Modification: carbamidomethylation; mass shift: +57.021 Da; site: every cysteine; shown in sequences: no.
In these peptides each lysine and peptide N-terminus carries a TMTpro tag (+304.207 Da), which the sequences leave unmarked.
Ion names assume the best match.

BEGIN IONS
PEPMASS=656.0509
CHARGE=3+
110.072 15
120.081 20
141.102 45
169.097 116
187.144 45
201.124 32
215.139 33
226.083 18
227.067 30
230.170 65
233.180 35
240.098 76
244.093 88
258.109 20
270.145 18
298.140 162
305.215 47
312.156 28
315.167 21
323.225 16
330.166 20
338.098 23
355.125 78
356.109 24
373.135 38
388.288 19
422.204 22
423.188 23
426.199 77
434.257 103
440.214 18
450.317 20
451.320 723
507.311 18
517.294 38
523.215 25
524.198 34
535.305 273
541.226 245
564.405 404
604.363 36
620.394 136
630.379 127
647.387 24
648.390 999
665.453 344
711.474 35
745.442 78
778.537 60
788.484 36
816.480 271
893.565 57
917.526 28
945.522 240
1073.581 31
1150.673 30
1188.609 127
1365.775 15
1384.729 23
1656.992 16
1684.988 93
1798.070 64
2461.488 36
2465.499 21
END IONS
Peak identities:
- int(PA-CO), 141.102
- int(PA), 169.097
- int(TL-CO), 187.144
- int(TL), 215.139
- int(EQ-H2O), 240.098
- int(QD), 244.093
- int(EQ), 258.109
- int(PAE), 298.140
- whole tag, 305.215
- int(DLT-H2O), 312.156
- int(DLT), 330.166
- int(EQD-H2O), 355.125
- int(EQD), 373.135
- int(PAEQ), 426.199
- b1, 434.257
- y1, 451.320
- a2, 507.311
- b2-H2O, 517.294
- b2, 535.305
- int(PAEQD), 541.226
- y2, 564.405
- a3, 620.394
- b3-H2O, 630.379
- b3, 648.390
- y3, 665.453
- b4, 745.442
- y4, 778.537
- a5, 788.484
- b5, 816.480
- y5, 893.565
- a6, 917.526
- b6, 945.522
- b7, 1073.581
- y7, 1150.673
- b8, 1188.609
- b10-H2O, 1384.729
Best match: ETLPAEQDLTIK [0.99]
Modified residues: only the fixed ones
Elemental formula: C75[13C]14H150N16[15N]4O28
Theoretical neutral mass: 1965.1280 Da
Bond coverage: 11 of 11
Observed mass: 1965.131 Da

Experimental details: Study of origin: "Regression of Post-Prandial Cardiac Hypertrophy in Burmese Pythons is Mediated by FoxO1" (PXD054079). Sample from Python bivittatus. Experimental condition: material: heart ventricle tissue; mixed: pooled feeding timepoints (TMT multiplex). The protein sample was treated with trypsin for digestion. The spectra were recorded on Q Exactive HF-X. Note that fragments of known charge are reported as if singly charged.